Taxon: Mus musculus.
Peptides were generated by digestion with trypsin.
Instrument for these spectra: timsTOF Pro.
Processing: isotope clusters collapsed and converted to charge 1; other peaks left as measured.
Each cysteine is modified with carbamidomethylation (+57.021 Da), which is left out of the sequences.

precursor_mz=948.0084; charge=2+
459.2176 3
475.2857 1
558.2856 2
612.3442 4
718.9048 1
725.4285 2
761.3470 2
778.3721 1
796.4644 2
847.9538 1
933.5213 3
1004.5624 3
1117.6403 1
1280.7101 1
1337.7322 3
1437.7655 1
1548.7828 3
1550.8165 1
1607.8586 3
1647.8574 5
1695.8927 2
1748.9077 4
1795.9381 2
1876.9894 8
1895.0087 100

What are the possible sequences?
#1 VTSGNVGYLAHAIHQVTK, probability 99%

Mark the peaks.
459.2176 (b5); 475.2857 (y4); 558.2856 (b6); 612.3442 (y5); 718.9048 (y13++); 725.4285 (y6); 761.3470 (b8-NH3); 778.3721 (b8); 796.4644 (y7); 847.9538 (y16++); 933.5213 (y8); 1004.5624 (y9); 1117.6403 (y10); 1280.7101 (y11); 1337.7322 (y12); 1548.7828 (b15); 1607.8586 (y15); 1647.8574 (b16); 1748.9077 (b17); 1795.9381 (y17); 1895.0087 (parent)

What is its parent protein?
Aspartate aminotransferase, mitochondrial (Got2, P05202), residues 413 to 430.

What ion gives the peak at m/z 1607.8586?
m/z 1607.8586: y15, the last 15 residues (GNVGYLAHAIHQVTK), charge 1+.

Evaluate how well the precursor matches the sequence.
The theoretical value, m/z 948.0103, yields a relative error of -2.0 ppm.